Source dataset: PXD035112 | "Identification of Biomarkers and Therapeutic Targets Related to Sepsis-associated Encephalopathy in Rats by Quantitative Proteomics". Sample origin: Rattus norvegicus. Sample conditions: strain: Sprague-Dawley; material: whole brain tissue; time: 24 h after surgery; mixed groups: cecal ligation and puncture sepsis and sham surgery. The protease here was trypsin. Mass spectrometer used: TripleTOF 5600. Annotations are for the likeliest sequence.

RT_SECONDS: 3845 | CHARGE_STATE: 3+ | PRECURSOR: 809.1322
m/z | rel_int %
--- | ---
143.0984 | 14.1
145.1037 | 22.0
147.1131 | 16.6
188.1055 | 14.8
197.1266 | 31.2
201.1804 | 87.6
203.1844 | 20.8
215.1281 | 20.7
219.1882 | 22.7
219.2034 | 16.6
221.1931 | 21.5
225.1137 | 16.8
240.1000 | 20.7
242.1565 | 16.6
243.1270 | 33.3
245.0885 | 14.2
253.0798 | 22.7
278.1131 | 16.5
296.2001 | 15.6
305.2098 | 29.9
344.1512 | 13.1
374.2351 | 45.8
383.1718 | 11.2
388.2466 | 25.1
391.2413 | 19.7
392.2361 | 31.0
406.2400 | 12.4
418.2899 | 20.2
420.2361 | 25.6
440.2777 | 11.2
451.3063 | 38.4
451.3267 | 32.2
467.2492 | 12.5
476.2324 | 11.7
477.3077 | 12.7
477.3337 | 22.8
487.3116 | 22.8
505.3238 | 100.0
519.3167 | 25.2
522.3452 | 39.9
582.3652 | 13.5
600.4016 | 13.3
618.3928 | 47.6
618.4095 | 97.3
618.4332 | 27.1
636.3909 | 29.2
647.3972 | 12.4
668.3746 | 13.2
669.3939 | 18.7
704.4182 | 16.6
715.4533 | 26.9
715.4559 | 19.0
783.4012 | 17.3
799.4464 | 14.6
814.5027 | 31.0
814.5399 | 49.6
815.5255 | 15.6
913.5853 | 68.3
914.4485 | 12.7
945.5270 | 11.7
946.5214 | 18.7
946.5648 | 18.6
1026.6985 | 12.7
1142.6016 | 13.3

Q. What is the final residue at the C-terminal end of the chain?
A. The residue is lysine (K).

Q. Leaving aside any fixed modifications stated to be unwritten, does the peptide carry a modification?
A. Yes. Present: an iTRAQ 8-plex tag on the N-terminus and an iTRAQ 8-plex tag on K16.

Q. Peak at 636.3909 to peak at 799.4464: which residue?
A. The match is tyrosine (Y): gap 163.0555, residue mass 163.0633.

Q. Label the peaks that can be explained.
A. [(451.3267, "y1"), (522.3452, "y2"), (636.3909, "y3"), (799.4464, "y4"), (1142.6016, "y7"), (392.2361, "b1"), (505.3238, "b2"), (618.4095, "b3"), (715.4559, "b4"), (814.5399, "b5"), (913.5853, "b6"), (1026.6985, "b7"), (487.3116, "b2-H2O"), (600.4016, "b3-H2O"), (477.3337, "a2"), (305.2098, "whole tag")]

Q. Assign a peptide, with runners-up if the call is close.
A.
  [iTRAQ8plex]-SLLPVVLEQLDDYNAK[iTRAQ8plex]: high, 99%